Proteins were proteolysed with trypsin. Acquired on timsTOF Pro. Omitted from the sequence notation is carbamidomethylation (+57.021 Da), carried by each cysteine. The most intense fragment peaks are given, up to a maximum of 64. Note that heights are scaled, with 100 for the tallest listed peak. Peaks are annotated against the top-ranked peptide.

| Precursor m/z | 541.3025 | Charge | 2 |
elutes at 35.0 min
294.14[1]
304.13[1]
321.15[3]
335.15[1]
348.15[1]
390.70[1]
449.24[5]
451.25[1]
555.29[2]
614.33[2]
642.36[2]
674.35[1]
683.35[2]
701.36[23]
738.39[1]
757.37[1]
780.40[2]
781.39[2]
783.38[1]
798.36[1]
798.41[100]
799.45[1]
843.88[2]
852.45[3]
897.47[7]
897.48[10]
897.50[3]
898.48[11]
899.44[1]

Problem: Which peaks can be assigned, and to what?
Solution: {"614.33": "y4", "701.36": "y5 +S", "798.41": "y6 +P", "897.48": "y7 +V", "449.24": "y7^2", "321.15": "y2-17", "683.35": "y5-18", "780.40": "y6-18", "781.39": "y6-17", "390.70": "y6-18^2", "898.48": "y7+i"}

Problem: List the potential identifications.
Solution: AIVPSYLYR - 0.99

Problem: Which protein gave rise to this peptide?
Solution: NADH-ubiquinone oxidoreductase subunit (CCNA_03718, A0A0H3CCA7), residues 296 to 304.

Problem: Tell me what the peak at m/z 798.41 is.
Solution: Identity of m/z 798.41: y6 - the last 6 residues (PSYLYR), charge 1+.